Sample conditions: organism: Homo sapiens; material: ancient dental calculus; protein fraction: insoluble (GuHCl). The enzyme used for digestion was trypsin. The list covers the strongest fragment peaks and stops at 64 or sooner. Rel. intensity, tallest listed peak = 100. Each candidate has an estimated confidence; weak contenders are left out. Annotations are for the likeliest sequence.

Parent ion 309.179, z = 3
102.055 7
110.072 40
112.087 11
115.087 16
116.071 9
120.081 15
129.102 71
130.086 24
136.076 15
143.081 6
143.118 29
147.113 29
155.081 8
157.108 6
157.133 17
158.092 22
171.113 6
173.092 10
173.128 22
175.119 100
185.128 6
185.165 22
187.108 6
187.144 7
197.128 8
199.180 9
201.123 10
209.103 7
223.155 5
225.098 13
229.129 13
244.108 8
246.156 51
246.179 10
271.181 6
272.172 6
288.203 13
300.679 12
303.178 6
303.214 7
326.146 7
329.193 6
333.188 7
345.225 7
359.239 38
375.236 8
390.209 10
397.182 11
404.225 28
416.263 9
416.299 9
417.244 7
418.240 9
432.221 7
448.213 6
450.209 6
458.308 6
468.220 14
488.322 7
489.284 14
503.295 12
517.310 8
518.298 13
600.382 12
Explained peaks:
175.12,y1 +R
246.16,y2 +A
359.24,y3 +I
458.31,y4 +V
600.38,y6 +AA
326.15,b3 +TSH
397.18,b4 +A
468.22,b5 +A
157.11,y1-H2O
158.09,y1-NH3
229.13,y2-NH3
404.23,y8-NH3²⁺
450.21,b5-H2O
303.18,precursor-H2O³⁺
110.07,imm. H
112.09,imm. R-NH3
Assignment: TSHAAVIAR
Certainty: 0.99
Lower-ranked matches: none
Chemical formula: C39H68N14O12
Calculated monoisotopic mass: 924.5141 Da
Explained intensity: 39%
Residues whose order the peaks leave open: T1-H3